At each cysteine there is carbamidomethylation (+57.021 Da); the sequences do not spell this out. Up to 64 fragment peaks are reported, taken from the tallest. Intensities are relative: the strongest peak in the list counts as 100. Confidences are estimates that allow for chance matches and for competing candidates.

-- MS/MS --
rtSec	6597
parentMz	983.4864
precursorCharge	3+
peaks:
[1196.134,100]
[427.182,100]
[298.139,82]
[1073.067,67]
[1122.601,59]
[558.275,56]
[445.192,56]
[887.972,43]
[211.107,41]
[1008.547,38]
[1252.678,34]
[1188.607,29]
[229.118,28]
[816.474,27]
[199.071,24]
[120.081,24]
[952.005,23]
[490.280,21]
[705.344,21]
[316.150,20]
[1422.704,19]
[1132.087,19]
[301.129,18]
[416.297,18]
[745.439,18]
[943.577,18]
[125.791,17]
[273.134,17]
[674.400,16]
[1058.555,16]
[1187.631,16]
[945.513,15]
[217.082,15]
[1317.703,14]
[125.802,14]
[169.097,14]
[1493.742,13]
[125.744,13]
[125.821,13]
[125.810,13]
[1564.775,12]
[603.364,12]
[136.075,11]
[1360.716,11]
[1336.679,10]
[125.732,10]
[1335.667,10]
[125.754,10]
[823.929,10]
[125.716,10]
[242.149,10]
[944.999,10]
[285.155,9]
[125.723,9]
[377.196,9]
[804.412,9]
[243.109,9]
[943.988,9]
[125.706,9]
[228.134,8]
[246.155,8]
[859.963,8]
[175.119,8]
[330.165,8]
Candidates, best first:
- NWADAQTQIQNIAASFDQEAAAILMAR with an M+1 precursor (90%)
Modifications: none; Elemental formula: C127H199N37O42S; Calculated mass: 2946.4294 Da; Share of listed intensity explained: 20%; Backbone bonds with an ion: 15 of 26; Organism: Homo sapiens; Neutral mass: 2947.437 Da (M+1 peak); Order not shown by the fragments: N1-W2, A3-I12, D17-Q18
What each peak is:
  175.12 y1
  246.16 y2
  377.20 y3
  490.28 y4
  603.36 y5
  674.40 y6
  745.44 y7
  816.47 y8
  945.51 y9
  1188.61 y11
  1335.67 y12
  1422.70 y13
  1493.74 y14
  1564.78 y15
  301.13 b2
  273.13 a2
  120.08 F immonium
  1336.68 y12 isotope

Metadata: The origin of the sample is Homo sapiens. Burkitt lymphoma cell lysates digested; whole proteome and phosphotyrosine-enriched peptides analysed by LC-MS/MS on a Q Exactive. Peptides were generated by digestion with trypsin. Peptides were fragmented with HCD.